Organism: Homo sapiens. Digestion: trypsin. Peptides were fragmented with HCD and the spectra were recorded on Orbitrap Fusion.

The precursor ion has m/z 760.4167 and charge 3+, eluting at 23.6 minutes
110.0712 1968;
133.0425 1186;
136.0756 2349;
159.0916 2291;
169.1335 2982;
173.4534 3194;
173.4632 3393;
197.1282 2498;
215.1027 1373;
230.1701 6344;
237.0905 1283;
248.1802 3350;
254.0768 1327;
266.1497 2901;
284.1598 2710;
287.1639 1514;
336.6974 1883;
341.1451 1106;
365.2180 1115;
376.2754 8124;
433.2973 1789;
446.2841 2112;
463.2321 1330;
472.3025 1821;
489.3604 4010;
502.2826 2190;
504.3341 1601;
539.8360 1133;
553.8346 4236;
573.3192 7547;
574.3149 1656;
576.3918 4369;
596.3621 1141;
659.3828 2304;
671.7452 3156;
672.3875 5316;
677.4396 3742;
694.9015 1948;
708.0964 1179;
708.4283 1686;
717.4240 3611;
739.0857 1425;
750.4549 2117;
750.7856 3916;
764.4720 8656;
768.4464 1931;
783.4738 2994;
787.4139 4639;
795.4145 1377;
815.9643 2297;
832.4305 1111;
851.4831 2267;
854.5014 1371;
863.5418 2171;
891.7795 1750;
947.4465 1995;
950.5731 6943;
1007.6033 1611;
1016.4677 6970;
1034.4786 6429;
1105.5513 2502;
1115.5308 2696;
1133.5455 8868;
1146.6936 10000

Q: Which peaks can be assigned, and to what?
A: imm. C(cam) 133.04, internal VP-CO 169.13, internal VP 197.13, internal VD 215.10, whole tag 230.17, internal SVP-H2O 266.15, internal SVP 284.16, y(1) 376.28, y(2) 489.36, b(3) 502.28, b(4) 573.32, y(3) 576.39, b(5) 672.39, y(4) 677.44, y(5) 764.47, b(6) 787.41, y(6) 863.54, b(7) 947.45, y(7) 950.57, b(8)-H2O 1016.47, b(8) 1034.48, a(9) 1105.55, b(9)-H2O 1115.53, b(9) 1133.55, y(9) 1146.69

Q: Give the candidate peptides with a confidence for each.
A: (+229.16)-SNAAVDC(+57.02)SVPVSVSTSIK(+229.16) 99%

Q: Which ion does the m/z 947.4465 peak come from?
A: The signal at m/z 947.4465 corresponds to b(7), namely the first 7 residues (SNAAVDC), charge 1+.

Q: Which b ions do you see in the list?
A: b3, b4, b5, b6, b7, b8 and b9.